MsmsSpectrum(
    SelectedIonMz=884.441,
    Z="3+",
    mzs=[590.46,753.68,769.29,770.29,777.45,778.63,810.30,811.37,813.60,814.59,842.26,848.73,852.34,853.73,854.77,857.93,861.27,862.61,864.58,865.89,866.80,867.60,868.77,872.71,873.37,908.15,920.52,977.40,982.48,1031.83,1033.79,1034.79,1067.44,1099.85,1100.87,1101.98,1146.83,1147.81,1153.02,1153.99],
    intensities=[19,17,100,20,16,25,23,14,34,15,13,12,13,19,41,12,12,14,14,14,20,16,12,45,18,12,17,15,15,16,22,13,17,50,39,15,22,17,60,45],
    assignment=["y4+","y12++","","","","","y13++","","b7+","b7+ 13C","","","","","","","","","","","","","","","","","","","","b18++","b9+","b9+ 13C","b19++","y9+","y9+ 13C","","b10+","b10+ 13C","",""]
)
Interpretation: ALEQEEIGYLSTW(diox)PEALVAWWK
Est. probability: 0.30
Alternatives: nothing close
Measured neutral mass: 2650.301 Da

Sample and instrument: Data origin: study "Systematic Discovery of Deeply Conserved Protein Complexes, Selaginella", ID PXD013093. Organism: Selaginella moellendorffii. The sample: run type: fraction series; material: green tissue; extract: native protein extract, size exclusion chromatography; fraction: SEC fraction 26. Protein digestion was performed with trypsin. For these measurements the instrument was Orbitrap Fusion Lumos. Expect fragment mass errors of up to 0.5 m/z.